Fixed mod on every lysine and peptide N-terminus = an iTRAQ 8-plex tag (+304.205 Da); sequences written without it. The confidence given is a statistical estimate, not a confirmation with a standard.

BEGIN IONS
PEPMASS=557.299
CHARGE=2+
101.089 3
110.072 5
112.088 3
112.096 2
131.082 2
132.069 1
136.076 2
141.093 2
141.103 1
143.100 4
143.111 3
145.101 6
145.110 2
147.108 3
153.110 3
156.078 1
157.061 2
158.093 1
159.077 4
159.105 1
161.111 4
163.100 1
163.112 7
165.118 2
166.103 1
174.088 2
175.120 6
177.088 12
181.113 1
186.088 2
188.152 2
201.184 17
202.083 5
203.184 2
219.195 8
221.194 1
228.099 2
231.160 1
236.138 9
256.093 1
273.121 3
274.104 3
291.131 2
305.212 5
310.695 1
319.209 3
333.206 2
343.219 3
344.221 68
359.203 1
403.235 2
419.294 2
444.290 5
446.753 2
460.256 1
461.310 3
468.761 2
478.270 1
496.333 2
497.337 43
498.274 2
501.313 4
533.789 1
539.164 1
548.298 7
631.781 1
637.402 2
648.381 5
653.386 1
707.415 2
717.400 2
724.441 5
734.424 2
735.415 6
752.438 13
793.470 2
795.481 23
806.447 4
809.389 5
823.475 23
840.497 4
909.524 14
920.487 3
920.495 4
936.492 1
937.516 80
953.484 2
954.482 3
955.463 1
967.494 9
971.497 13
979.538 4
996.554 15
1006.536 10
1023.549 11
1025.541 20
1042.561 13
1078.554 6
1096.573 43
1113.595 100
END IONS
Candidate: RGFSANSA
Conf.: 95%
Share of listed intensity explained: 44%
Peptide ends: one end was not made by the enzyme
Assignments: 177.088: y2; 291.131: y3; 461.310: b1; 752.438: b4; 823.475: b5; 937.516: b6; 159.077: y2-H2O; 273.121: y3-H2O; 274.104: y3-NH3; 501.313: b2-NH3; 648.381: b3-NH3; 734.424: b4-H2O; 735.415: b4-NH3; 806.447: b5-NH3; 403.235: b5-H2O(2+); 920.487: b6-NH3; 460.256: b6-H2O(2+); 1006.536: b7-H2O; 724.441: a4; 795.481: a5; 909.524: a6; 548.298: p-H2O(2+); 1113.595: p; 112.088: R-NH3 immonium; 305.212: intact tag

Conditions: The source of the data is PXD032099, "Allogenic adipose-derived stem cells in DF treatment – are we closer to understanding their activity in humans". The specimen is from Homo sapiens. Experimental condition: material: wound scraping; clinical group: neuropathic diabetic foot ulcer. For digestion, trypsin was used. Instrument = Q Exactive. Where isotope peaks gave a fragment's charge, it was converted to its singly charged m/z.